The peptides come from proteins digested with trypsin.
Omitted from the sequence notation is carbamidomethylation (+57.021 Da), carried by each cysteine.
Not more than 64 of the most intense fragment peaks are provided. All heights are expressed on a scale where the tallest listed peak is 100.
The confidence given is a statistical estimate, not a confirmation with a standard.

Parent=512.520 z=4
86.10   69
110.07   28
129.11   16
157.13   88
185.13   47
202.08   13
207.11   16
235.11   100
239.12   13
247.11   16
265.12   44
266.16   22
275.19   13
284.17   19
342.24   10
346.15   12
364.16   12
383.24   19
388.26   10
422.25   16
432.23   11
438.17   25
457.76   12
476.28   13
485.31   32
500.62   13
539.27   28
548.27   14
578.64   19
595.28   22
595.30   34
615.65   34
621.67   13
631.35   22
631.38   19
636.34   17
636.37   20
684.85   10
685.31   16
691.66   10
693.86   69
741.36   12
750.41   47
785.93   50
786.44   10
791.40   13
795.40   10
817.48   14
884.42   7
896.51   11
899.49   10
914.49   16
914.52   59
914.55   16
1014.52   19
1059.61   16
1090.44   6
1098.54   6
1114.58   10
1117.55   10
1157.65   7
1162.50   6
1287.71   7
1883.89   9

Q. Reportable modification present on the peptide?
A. No, none.

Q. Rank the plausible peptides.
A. AIEYAIDNDKPSVTFVHK
Estimated confidence: almost certain

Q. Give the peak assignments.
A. 86.10: L/I immonium, 110.07: H immonium, 129.11: y1-H2O, 157.13: a2, 185.13: b2, 207.11: int(YA-CO), 235.11: int(YA), 266.16: y2-H2O, 284.17: y2, 383.24: y3, 457.76: y8^2+, 548.27: b5, 578.64: y15^3+, 631.35: y5, 636.34: y11^2+, 684.85: y12-H2O^2+, 693.86: y12^2+, 750.41: y13^2+, 785.93: y14^2+, 817.48: y7, 896.51: y8-H2O, 914.52: y8, 1157.65: y10, 1883.89: b17-NH3

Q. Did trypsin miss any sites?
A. Zero missed sites.

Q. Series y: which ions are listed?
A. y2, y3, y5, y7, y8, y10, y11, y12, y13, y14 and y15.